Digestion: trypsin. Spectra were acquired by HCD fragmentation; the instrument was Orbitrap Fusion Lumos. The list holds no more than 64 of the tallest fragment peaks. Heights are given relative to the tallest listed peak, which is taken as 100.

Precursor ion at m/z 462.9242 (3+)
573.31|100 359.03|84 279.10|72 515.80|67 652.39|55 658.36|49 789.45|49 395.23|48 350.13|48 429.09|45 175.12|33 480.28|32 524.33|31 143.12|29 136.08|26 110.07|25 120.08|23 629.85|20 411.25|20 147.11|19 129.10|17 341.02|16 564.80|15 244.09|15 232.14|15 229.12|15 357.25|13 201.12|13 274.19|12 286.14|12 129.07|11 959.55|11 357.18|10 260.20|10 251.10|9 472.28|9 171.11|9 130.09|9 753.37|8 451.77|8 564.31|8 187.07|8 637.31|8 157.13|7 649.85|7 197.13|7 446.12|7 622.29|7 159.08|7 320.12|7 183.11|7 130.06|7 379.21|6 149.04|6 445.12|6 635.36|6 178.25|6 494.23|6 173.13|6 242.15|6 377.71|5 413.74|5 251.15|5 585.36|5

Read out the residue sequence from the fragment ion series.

Precursor m/z 462.9242 at 3+ works out to 1385.751 Da neutral mass.

The y series is read from the C-terminus and starts from water plus a proton (19.018):
y1 175.12: +156.10 = R
y2 274.19: +99.07 = V
y3 411.25: +137.06 = H
y4 524.33: +113.08 = L/I
y5 652.39: +128.06 = Q
y6 789.45: +137.06 = H
y8 959.55: +170.10 = a gap, perhaps A + V, or G + L/I
From the final y ion to the whole peptide (MH+): 427.21 = a gap of unknown composition

b ions, from the N-terminus, starting at a proton (1.007):
b? 129.07: +128.06 = a gap, perhaps Q, or A + G
b? 242.15: +113.08 = L/I
b? 357.18: +115.03 = D

Joining the ladders at b 357.18 and y 959.55: 71.04 = A

Together the steps give (128.06 Da)LDA(170.10 Da)HQLHVR, with each open stretch written as its mass. Each L may be isoleucine.

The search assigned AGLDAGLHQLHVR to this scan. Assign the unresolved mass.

128.06: AG, 128.059 by calculation
170.10: GL, 170.106 by calculation
The peptide's calculated mass is 1385.753 Da.

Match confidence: 99%
Peaks accounted for: 110.07 is imm. H | 129.07 is b2 | 143.12 is int GL-CO | 159.08 is int DA-CO | 171.11 is int GL | 175.12 is y1 | 187.07 is int DA | 201.12 is int LD-CO | 229.12 is int LD | 242.15 is b3 | 244.09 is int DAG | 251.15 is int LH | 274.19 is y2 | 286.14 is int GLD | 357.18 is b4 | 379.21 is int LHQ | 395.23 is y6++ | 411.25 is y3 | 451.77 is y7++ | 480.28 is y8++ | 515.80 is y9++ | 524.33 is y4 | 564.31 is y10-H2O++ | 564.80 is y10-NH3++ | 573.31 is y10++ | 629.85 is y11++ | 635.36 is y5-NH3 | 649.85 is y12-NH3++ | 652.39 is y5 | 658.36 is y12++ | 789.45 is y6 | 959.55 is y8